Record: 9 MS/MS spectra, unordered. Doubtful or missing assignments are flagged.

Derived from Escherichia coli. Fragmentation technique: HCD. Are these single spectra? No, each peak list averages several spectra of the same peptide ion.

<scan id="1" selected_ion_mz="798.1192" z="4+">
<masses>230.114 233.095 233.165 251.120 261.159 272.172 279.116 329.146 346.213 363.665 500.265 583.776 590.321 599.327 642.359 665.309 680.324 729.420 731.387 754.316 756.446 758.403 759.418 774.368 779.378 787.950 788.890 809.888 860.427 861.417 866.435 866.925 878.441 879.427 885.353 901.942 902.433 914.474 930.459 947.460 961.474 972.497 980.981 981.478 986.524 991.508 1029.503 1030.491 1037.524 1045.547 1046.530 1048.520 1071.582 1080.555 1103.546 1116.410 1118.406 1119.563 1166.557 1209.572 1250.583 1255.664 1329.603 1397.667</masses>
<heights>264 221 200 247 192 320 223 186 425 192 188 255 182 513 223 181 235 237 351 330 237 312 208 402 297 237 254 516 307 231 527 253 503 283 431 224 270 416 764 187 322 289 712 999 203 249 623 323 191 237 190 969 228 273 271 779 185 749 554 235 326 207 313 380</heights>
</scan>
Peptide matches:
#1 (pam)-DSHPM(ox)AVMCGITGALAAFYHDSLDVNNPR 0.65
#2 (pam)-DSHPMAVM(ox)CGITGALAAFYHDSLDVNNPR 0.30
Species: Escherichia coli
Assigned peaks for the first candidate: [(230.114, "int TGA"), (272.172, "y2"), (329.146, "int DVN"), (500.265, "y4"), (583.776, "y10++"), (599.327, "y5"), (665.309, "y11++"), (774.368, "y13++"), (809.888, "y14++"), (866.435, "y15++"), (866.925, "y15++ isotope"), (901.942, "y16++"), (902.433, "y16++ isotope"), (914.474, "y8"), (930.459, "y17++"), (980.981, "y18++"), (981.478, "y18++ isotope"), (1029.503, "y9"), (1030.491, "y9 isotope"), (1037.524, "y19++"), (1116.410, "b10"), (1166.557, "y10"), (1329.603, "y11")]

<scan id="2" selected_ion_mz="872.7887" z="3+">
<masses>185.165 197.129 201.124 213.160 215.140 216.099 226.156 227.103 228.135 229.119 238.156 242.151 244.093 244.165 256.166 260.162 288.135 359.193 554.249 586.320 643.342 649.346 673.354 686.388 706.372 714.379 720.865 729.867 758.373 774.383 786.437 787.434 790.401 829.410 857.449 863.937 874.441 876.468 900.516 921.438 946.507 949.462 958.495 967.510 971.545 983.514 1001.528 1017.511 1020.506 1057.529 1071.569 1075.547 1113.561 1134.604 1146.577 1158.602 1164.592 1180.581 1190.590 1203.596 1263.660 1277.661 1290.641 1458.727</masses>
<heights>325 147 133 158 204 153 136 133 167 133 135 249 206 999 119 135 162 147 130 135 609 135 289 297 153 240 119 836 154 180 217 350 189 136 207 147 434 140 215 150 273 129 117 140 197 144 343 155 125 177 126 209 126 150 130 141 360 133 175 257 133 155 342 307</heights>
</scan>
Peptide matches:
#1 ATLKPEG(ox)QAALDQLYSQLSNLDPK 0.90
Calculated monoisotopic mass: 2615.3443 Da | Species: Escherichia coli
Assigned peaks: [(226.156, "y2-H2O"), (244.165, "y2"), (256.166, "b5++"), (359.193, "y3"), (586.320, "y5"), (673.354, "y6"), (786.437, "y7"), (983.514, "b10"), (1001.528, "y9"), (1146.577, "y10-H2O"), (1164.592, "y10")]

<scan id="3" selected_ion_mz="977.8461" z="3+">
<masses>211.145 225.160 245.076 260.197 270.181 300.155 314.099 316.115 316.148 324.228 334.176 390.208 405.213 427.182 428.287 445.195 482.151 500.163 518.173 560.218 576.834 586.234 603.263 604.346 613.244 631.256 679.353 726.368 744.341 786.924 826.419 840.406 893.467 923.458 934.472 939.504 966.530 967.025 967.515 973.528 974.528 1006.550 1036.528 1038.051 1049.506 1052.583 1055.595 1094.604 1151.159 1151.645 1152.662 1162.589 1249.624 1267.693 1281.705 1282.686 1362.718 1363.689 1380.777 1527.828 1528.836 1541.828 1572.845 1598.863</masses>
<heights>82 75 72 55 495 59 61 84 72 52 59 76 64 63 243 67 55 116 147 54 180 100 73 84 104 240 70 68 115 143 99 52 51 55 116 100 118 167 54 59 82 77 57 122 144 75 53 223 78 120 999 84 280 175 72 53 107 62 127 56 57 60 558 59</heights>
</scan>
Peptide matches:
#1 ADESDLILE(me)GYIAFLDPPKETTAPALK 0.99
Calculated monoisotopic mass: 2930.5165 Da | Species: Escherichia coli
Assigned peaks: [(245.076, "int DE"), (260.197, "y2"), (316.115, "b3"), (316.148, "int SDL"), (334.176, "int GYI"), (405.213, "int GYIA"), (428.287, "y4"), (445.195, "int ESDL"), (500.163, "b5-H2O"), (518.173, "b5"), (576.834, "y11++"), (603.263, "a6"), (613.244, "b6-H2O"), (631.256, "b6"), (744.341, "b7"), (966.530, "y18++"), (967.025, "y18++ isotope"), (967.515, "y18++ 2nd isotope"), (1038.051, "y19++"), (1055.595, "y10"), (1094.604, "y20++"), (1152.662, "y11"), (1267.693, "y12"), (1380.777, "y13"), (1527.828, "y14"), (1528.836, "y14 isotope"), (1598.863, "y15")]

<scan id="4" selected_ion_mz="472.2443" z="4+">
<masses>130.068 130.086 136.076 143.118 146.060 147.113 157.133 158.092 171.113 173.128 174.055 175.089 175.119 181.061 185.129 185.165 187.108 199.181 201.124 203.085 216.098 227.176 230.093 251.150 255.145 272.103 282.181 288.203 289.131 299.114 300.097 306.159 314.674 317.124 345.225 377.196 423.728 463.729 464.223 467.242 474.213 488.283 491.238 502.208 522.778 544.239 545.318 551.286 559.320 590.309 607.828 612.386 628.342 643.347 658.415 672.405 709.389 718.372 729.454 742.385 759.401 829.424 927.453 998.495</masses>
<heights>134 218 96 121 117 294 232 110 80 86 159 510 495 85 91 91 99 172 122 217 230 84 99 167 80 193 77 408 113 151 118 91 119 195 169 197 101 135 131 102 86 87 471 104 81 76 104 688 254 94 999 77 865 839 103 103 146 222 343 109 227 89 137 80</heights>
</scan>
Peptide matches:
#1 VLHSAWL(diox)NSHYQTGLK 0.90
Calculated monoisotopic mass: 1884.9482 Da | Species: Escherichia coli
Assigned peaks: [(130.086, "y1-NH3"), (136.076, "immonium Y"), (147.113, "y1"), (185.165, "a2"), (201.124, "y4-NH3++"), (423.728, "y7++"), (467.242, "y8++"), (709.389, "y6"), (829.424, "y7-NH3")]

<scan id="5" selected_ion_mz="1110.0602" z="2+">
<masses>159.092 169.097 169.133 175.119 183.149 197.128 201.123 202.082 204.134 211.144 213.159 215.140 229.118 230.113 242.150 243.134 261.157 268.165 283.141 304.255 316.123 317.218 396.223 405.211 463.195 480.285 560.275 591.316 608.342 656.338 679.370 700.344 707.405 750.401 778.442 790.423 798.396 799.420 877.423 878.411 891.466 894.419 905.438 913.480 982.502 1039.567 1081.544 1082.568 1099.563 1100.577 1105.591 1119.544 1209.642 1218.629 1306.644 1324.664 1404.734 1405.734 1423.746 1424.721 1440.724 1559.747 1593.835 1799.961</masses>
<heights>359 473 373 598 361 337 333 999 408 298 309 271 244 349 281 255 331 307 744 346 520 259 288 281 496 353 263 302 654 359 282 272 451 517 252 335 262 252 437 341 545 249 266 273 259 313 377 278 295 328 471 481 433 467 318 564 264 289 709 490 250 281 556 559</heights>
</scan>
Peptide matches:
#1 NSNFFGL(ox)VDGLNFAVQYLGK 0.99
Calculated monoisotopic mass: 2218.1059 Da | Species: Escherichia coli
Assigned peaks: [(202.082, "b2"), (204.134, "y2"), (316.123, "b3"), (317.218, "y3"), (405.211, "int QYL"), (463.195, "b4"), (480.285, "y4"), (591.316, "y5-NH3"), (608.342, "y5"), (707.405, "y6"), (778.442, "y7"), (877.423, "b8-H2O"), (878.411, "b8-NH3"), (1039.567, "y9"), (1209.642, "y11"), (1306.644, "y12-H2O"), (1324.664, "y12"), (1405.734, "y13-H2O"), (1423.746, "y13")]

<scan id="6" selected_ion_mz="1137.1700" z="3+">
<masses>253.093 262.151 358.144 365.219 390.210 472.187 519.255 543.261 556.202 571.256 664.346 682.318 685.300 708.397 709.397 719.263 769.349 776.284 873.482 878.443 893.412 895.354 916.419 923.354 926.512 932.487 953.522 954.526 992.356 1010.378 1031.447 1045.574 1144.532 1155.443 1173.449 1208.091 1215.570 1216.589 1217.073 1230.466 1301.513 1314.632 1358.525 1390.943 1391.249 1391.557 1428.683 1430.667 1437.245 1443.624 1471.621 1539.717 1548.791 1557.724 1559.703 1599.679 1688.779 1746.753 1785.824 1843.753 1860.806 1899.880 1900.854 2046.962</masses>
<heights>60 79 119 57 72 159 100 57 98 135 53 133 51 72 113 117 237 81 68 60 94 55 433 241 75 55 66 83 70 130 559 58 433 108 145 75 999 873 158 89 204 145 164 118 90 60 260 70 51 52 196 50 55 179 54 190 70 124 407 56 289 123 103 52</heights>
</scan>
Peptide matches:
#1 TSDYGFSYGAGLQFNPM(ox)ENVALDFSYEQSR 0.75
#2 TSDYGFSYGAGLQFNP(ox)MENVALDFSYEQSR 0.15
Species: Escherichia coli
Assigned peaks for the first candidate: [(262.151, "y2"), (390.210, "y3"), (519.255, "y4"), (682.318, "y5"), (769.349, "y6"), (916.419, "y7"), (1031.447, "y8"), (1144.532, "y9"), (1215.570, "y10"), (1216.589, "y10 isotope"), (1314.632, "y11"), (1428.683, "y12"), (1539.717, "y13-H2O"), (1557.724, "y13")]

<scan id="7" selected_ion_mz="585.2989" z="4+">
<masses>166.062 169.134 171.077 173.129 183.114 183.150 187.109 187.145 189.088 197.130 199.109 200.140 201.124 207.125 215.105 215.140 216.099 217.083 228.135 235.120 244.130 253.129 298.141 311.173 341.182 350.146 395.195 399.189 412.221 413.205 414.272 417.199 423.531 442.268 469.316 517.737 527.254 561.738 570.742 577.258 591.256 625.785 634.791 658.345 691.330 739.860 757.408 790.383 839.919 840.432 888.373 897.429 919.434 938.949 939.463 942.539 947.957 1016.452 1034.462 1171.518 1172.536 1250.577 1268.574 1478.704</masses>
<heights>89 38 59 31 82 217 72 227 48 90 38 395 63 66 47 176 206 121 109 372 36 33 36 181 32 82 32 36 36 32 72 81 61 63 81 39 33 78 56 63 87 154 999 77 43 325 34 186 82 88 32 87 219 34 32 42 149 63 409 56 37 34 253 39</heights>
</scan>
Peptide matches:
#1 ITNITDVTPIPHNGC(cam)R(ph)PPKK 0.90
Calculated monoisotopic mass: 2337.1665 Da | Species: Escherichia coli
Assigned peaks: [(187.145, "a2"), (197.130, "b2-H2O"), (215.140, "b2"), (311.173, "b3-H2O"), (414.272, "a4"), (442.268, "b4"), (469.316, "y4"), (658.345, "b6"), (757.408, "b7")]

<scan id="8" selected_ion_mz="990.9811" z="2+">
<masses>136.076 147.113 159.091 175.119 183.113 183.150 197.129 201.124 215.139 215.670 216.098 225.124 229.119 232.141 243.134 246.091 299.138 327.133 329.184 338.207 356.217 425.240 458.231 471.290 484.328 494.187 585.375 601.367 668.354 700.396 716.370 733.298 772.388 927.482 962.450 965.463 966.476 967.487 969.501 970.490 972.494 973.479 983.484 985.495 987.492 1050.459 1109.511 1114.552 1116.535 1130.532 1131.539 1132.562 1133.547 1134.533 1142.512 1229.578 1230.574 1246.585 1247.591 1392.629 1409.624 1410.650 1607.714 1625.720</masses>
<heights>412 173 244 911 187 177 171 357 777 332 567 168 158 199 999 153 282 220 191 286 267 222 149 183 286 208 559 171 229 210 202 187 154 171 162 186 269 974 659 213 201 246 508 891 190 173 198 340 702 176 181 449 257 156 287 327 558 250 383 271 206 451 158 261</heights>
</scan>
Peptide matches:
#1 ELLSQYDFP(ox)GDDTPIVR 0.98
Calculated monoisotopic mass: 1979.9476 Da
Assigned peaks: [(136.076, "immonium Y"), (175.119, "y1"), (183.113, "int LS-H2O"), (201.124, "int LS"), (215.139, "a2"), (216.098, "int SQ"), (225.124, "b2-H2O"), (243.134, "b2"), (329.184, "int LSQ"), (338.207, "b3-H2O"), (356.217, "b3"), (425.240, "b4-H2O"), (484.328, "y4"), (494.187, "int SQYD"), (585.375, "y5"), (700.396, "y6"), (716.370, "b6-H2O"), (967.487, "y9-H2O"), (985.495, "y9"), (1109.511, "b9"), (1114.552, "y10-H2O"), (1132.562, "y10"), (1133.547, "y10 isotope"), (1134.533, "y10 2nd isotope"), (1229.578, "y11-H2O"), (1230.574, "y11-NH3"), (1247.591, "y11"), (1392.629, "y12-H2O"), (1410.650, "y12"), (1607.714, "y14-H2O"), (1625.720, "y14")]

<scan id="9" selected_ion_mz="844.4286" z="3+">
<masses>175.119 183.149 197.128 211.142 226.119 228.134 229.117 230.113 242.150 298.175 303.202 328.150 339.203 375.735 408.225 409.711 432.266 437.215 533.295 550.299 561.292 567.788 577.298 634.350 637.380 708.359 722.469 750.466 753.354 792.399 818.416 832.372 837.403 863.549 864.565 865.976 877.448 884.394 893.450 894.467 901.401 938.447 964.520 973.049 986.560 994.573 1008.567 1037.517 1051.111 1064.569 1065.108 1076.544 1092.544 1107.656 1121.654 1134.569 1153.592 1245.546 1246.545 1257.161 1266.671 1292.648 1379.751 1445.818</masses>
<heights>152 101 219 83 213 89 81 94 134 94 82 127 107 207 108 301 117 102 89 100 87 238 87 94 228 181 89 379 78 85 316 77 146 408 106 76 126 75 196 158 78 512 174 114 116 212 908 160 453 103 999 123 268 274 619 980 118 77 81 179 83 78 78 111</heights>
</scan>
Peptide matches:
#1 GAINWDLMPQISIG(ox)AAGWTTLGSR 0.90
Calculated monoisotopic mass: 2530.2638 Da | Species: Escherichia coli
Assigned peaks: [(175.119, "y1"), (242.150, "b3"), (432.266, "y4"), (533.295, "y5"), (634.350, "y6"), (753.354, "b7-NH3"), (877.448, "y8"), (884.394, "b8-NH3"), (901.401, "b8"), (1092.544, "y11"), (1292.648, "y13")]